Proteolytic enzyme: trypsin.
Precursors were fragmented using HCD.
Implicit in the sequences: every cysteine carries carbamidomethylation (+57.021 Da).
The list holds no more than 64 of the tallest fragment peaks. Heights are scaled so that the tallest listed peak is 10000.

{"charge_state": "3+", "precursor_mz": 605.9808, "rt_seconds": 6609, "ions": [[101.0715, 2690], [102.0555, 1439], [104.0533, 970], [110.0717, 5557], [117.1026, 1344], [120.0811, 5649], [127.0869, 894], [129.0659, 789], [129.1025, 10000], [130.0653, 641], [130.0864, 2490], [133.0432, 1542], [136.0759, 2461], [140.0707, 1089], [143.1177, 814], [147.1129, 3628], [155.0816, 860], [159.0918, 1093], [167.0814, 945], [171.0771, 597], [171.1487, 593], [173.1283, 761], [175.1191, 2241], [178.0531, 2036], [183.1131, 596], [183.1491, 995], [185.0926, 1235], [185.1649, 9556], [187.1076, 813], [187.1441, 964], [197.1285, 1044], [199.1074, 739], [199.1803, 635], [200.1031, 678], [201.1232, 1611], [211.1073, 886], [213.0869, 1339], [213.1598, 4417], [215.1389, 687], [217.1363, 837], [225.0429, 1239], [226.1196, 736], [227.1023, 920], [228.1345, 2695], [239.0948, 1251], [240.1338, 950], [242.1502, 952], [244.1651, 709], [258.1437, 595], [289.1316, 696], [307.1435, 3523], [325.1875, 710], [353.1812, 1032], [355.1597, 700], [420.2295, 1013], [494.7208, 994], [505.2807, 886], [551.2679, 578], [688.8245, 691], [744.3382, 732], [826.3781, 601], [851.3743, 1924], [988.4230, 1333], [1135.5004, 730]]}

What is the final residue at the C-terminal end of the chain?
Lysine (K).

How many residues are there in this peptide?
16 residues in total.

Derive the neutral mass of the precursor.
1814.921 Da = 3 × (m/z − 1.00728).

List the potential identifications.
LVVQAGLFHGNEMLCK (prob. 0.99)

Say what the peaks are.
129.1025 [y1-H2O], 185.1649 [a2], 120.0811 [Imm-F], 110.0717 [Imm-H], 213.1598 [b2], 147.1129 [y1], 307.1435 [y2], 228.1345 [int(VQ)], 101.0715 [Imm-Q], 130.0864 [y1-NH3], 851.3743 [y7], 133.0432 [Imm-C(cam)], 102.0555 [Imm-E], 420.2295 [y3], 494.7208 [y8 2+], 104.0533 [Imm-M], 242.1502 [int(AGL)], 129.0659 [int(AG)], 744.3382 [y13-NH3 2+], 1135.5004 [y9], 289.1316 [y2-H2O], 688.8245 [y12 2+], 200.1031 [int(QA)], 551.2679 [y4]